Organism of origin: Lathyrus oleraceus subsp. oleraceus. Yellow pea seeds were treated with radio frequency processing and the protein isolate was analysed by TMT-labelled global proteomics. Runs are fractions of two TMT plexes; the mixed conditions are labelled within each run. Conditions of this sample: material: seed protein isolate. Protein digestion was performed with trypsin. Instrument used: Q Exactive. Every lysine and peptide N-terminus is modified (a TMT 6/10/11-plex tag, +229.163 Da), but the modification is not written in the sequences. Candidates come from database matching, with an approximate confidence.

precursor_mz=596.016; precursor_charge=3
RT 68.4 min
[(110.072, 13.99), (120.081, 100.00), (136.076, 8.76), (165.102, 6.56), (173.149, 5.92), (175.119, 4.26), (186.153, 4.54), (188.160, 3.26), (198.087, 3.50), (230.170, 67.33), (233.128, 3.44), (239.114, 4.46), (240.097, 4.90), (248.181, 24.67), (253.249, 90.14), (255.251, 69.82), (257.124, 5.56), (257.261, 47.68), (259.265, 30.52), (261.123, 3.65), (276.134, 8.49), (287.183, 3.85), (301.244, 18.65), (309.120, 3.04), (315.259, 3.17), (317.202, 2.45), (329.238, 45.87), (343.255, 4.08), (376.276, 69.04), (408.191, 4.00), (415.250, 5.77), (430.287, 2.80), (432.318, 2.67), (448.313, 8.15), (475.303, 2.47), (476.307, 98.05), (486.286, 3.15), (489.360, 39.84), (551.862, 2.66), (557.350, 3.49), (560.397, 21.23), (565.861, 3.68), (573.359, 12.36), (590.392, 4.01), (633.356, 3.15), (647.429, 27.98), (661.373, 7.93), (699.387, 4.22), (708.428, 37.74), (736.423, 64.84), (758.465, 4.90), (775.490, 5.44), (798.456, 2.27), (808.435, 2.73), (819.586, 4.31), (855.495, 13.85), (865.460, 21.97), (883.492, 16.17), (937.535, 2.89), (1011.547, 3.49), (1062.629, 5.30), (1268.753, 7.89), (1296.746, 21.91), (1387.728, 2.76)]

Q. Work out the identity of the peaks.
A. 376.276 y1 +K, 489.360 y2 +L, 560.397 y3 +A, 647.429 y4 +S, 775.490 y5 +Q, 329.238 b1 +V, 476.307 b2 +F, 573.359 b3 +P, 736.423 b4 +Y, 883.492 b5 +F, 1011.547 b6 +Q, 758.465 y5-NH3, 301.244 a1, 448.313 a2, 708.428 a4, 855.495 a5, 233.128 internal-PY-CO, 257.124 internal-QQ, 261.123 internal-PY, 276.134 internal-FQ, 408.191 internal-FPY, 120.081 immonium F, 136.076 immonium Y, 230.170 intact tag

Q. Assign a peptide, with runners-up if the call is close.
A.
  VFPYFQQSALK [0.99]

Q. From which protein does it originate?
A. Uncharacterized protein (KIW84_010071, A0A9D5BB22, Pisum sativum), residues 80 to 90.

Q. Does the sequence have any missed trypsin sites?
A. Zero missed sites.